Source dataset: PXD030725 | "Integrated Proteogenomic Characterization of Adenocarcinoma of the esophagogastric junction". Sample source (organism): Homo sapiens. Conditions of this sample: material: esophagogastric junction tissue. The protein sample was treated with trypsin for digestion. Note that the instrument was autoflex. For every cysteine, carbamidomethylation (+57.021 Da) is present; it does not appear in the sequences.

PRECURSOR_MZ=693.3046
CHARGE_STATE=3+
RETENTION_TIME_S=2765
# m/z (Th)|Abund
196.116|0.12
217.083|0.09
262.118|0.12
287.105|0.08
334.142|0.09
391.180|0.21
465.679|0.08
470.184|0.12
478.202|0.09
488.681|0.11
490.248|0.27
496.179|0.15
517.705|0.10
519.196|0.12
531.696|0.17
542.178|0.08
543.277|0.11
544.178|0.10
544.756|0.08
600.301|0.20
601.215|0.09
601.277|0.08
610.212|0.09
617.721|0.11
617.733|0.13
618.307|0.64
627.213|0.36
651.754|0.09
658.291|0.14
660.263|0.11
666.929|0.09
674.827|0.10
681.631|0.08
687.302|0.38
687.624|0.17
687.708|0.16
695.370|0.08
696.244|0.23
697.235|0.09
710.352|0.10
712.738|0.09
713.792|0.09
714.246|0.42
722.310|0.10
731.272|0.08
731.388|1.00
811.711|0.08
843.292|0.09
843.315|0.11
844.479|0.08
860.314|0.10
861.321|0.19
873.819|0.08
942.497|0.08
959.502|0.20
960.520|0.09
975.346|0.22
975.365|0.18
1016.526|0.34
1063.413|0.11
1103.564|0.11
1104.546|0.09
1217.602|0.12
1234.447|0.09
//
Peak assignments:
391.180,y3
490.248,y4
618.307,y5
731.388,y6
844.479,y7
959.502,y8
1016.526,y9
1103.564,y10
1217.602,y11
496.179,b4
627.213,b5
714.246,b6
861.321,b7
975.365,b8
531.696,b9 2+
1234.447,b11
617.721,b11 2+
600.301,y5-H2O
601.277,y5-NH3
543.277,y10-H2O 2+
696.244,b6-H2O
697.235,b6-NH3
843.315,b7-H2O
722.310,b13-NH3 2+
687.302,precursor-H2O 3+
687.624,precursor-NH3 3+
262.118,int FN
Possible sequences:
1. NHDEMSFNSGDIIQVDEK: 0.99
Mods: none; Elemental formula: C86H132N24O34S; Error: -6.7 ppm; Intensity explained: 63%; Bonds covered: 12 of 17; Protein match: Intersectin-2 (ITSN2, Q9NZM3); Protein positions: 772-789; Protein's organism: Homo sapiens; Neutral mass: 2076.892 Da